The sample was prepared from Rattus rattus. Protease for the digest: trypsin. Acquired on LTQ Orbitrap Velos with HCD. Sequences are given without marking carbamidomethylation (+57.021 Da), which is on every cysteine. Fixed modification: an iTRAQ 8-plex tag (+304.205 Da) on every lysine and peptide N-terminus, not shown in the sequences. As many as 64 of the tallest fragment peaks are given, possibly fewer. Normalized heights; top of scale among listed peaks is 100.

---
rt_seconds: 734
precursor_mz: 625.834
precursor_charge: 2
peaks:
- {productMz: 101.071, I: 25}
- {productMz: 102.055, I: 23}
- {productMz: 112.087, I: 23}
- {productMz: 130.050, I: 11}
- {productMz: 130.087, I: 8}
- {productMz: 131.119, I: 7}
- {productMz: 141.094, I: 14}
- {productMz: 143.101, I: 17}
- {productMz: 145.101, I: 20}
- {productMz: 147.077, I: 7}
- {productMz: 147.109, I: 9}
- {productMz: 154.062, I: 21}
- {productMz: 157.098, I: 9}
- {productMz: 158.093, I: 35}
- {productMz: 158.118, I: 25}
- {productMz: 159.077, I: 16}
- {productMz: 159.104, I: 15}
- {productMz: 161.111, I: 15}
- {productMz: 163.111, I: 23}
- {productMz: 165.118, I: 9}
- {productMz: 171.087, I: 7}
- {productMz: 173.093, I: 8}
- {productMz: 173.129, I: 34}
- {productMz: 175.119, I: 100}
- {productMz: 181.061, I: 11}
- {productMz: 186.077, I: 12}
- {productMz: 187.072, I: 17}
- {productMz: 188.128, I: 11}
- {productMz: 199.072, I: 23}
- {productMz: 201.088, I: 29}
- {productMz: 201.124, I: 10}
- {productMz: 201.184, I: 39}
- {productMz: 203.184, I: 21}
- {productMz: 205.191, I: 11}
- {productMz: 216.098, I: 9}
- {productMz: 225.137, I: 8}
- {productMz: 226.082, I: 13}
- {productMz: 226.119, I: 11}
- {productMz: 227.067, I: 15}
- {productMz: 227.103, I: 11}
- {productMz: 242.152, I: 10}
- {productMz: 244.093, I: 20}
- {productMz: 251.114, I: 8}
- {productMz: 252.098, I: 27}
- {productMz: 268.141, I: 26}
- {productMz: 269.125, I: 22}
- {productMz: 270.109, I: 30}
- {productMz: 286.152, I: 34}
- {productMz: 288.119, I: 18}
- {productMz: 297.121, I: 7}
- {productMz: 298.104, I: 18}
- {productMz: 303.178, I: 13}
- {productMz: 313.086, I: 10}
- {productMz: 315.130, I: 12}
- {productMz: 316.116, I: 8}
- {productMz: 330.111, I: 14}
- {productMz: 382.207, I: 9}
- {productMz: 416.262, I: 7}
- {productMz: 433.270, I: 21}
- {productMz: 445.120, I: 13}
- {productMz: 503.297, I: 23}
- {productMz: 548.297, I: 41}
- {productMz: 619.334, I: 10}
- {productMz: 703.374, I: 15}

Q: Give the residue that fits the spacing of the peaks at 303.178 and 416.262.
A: They sit 113.084 apart, and that matches leucine or isoleucine (L/I) (residue mass 113.084).

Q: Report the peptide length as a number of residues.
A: Length: 8 residues.

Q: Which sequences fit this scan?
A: QDAESLQR (99%)

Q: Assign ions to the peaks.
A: y1 (175.119); b2 (548.297); y1-NH3 (158.093); y2-NH3 (286.152); internal AES-H2O (270.109); imm(Q) (101.071); imm(E) (102.055); imm(R-NH3) (112.087); y4 (503.297); b1 (433.270); internal DAE-H2O (298.104); internal AES (288.119); y6 (703.374); y2 (303.178); b3 (619.334); internal DAE (316.116); y3 (416.262)